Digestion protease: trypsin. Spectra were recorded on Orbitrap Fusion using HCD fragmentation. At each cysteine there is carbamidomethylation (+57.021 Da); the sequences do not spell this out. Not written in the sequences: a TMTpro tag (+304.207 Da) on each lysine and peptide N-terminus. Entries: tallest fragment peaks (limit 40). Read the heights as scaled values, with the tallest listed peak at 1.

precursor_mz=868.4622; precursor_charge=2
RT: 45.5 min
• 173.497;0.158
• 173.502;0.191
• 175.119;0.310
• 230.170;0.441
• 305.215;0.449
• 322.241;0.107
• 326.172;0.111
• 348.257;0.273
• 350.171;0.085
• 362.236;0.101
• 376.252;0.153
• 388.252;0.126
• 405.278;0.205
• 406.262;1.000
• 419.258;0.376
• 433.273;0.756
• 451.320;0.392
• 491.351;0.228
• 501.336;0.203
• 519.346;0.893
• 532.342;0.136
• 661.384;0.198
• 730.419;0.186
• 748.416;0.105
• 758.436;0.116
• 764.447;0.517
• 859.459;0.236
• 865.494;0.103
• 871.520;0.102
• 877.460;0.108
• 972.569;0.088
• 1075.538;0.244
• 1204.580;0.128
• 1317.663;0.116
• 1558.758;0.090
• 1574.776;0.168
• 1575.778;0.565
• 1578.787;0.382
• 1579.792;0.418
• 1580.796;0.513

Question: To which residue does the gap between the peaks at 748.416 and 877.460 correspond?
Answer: Observed difference: 129.044. Matching residue: glutamate (E). Residue mass: 129.043.

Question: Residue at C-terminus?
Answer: R, that is, arginine.

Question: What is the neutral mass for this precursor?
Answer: Evaluating 2 × (m/z − 1.00728) gives 1734.910 Da.

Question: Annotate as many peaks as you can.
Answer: 175.119: y1, 305.215: whole tag, 419.258: b1, 532.342: b2, 661.384: b3, 730.419: y6, 748.416: b4, 859.459: y7, 877.460: b5, 1075.538: y9, 1204.580: y10, 1317.663: y11

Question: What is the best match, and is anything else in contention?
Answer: NIESEEQNLVTR
Probability correct: 99%
Runners-up: none

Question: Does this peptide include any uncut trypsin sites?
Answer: Missed sites: 0.

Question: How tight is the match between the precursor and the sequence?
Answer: The expected m/z is 868.4609, making the error +1.5 ppm.